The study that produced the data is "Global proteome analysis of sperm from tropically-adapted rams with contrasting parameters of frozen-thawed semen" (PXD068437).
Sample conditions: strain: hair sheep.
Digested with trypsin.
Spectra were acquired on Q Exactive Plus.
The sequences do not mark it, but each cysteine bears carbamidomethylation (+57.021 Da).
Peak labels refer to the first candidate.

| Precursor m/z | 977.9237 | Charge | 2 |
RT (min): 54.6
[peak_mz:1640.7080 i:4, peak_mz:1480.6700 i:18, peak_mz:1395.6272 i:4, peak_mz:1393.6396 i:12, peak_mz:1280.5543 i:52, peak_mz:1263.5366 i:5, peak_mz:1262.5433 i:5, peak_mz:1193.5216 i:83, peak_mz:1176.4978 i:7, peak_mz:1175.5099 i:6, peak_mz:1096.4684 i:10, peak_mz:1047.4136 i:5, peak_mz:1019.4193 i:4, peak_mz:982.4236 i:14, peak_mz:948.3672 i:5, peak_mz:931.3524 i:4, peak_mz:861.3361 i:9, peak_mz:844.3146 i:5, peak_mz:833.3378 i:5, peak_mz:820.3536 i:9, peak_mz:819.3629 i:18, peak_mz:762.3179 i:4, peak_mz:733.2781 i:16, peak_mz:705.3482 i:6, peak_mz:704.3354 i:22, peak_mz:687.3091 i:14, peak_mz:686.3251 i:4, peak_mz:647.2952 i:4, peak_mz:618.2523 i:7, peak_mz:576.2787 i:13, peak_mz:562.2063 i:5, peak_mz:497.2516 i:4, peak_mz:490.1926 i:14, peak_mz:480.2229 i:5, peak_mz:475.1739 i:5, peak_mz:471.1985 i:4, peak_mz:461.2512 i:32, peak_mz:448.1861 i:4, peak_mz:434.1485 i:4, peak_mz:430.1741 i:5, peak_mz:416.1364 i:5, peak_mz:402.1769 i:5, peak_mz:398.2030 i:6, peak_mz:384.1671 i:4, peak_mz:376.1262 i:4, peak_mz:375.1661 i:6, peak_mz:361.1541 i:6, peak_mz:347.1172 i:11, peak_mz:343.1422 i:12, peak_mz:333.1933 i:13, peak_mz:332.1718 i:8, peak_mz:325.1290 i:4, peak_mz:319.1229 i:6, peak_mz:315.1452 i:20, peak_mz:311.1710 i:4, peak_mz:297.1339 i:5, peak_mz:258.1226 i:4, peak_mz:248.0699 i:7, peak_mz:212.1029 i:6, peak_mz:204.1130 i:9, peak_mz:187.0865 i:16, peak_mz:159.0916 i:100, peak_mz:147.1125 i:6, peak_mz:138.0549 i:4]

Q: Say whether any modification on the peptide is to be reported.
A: No, nothing to report.

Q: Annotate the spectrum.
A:
- 147.1125: y1
- 159.0916: Imm-W
- 212.1029: int(PN)
- 248.0699: int(CS)
- 258.1226: int(AW)
- 297.1339: b3-H2O
- 315.1452: b3
- 319.1229: int(WC-CO)
- 333.1933: y2
- 343.1422: int(CSL-H2O)
- 347.1172: int(WC)
- 361.1541: int(CSL)
- 375.1661: int(PNY)
- 416.1364: int(WCS-H2O)
- 430.1741: int(DGAW)
- 434.1485: int(WCS)
- 448.1861: int(CSLS)
- 461.2512: y4
- 475.1739: b4
- 490.1926: int(PNYD)
- 562.2063: b5
- 576.2787: y5
- 618.2523: int(PNYDQ)
- 686.3251: y6-H2O
- 687.3091: y6-NH3
- 704.3354: y6
- 733.2781: int(PNYDQD)
- 762.3179: b7
- 819.3629: y7
- 982.4236: y8
- 1096.4684: y9
- 1175.5099: y10-H2O
- 1176.4978: y10-NH3
- 1193.5216: y10
- 1262.5433: y11-H2O
- 1263.5366: y11-NH3
- 1280.5543: y11
- 1393.6396: y12
- 1480.6700: y13
- 1640.7080: y14

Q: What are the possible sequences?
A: GAWCSLSPNYDQDGAWK, firm

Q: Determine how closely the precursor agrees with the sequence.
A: Taking 977.9231 as the calculated m/z, the error equals +0.7 ppm.

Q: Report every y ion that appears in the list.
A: y1, y2, y4, y5, y6, y7, y8, y9, y10, y11, y12, y13 and y14.